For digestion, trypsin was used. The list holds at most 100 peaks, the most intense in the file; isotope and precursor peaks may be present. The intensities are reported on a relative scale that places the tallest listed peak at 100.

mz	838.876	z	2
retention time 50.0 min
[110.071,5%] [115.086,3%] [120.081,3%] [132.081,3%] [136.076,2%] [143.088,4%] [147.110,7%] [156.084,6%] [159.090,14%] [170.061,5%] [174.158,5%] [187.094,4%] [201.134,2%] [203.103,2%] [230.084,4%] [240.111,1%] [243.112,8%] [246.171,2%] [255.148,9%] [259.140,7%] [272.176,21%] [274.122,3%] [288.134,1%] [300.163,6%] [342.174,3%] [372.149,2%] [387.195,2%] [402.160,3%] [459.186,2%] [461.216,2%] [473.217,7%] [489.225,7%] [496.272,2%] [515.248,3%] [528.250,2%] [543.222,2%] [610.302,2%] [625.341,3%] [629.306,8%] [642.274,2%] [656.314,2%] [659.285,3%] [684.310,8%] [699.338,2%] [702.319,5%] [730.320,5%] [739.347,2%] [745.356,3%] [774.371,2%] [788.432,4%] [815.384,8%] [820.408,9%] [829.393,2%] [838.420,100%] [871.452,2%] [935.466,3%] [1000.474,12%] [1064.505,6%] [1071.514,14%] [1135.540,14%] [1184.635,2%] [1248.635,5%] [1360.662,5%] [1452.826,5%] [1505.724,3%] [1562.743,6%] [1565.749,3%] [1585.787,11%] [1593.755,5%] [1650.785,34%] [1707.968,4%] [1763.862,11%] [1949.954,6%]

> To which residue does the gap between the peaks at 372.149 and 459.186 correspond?
Peak-to-peak difference 87.037; matches serine (S), residue mass 87.032.

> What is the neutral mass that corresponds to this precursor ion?
The value is 1675.737 Da, the product of (m/z − 1.00728) and 2.

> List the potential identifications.
AANDSFAANWGVMVSH 99%

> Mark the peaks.
ion	m/z
Imm-H	110.071
a2	115.086
Imm-F	120.081
Imm-W	159.090
y2	243.112
y3	342.174
b4	372.149
b5	459.186
y4	473.217
y6	629.306
b7-H2O	659.285
y13-NH3^2	702.319
b8-H2O	730.320
y7	815.384
y9	1000.474
y10	1071.514

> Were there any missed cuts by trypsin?
Count: 0.

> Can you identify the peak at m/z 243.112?
The ion at m/z 243.112 is y2, corresponding to the last 2 residues (SH), charge 1+.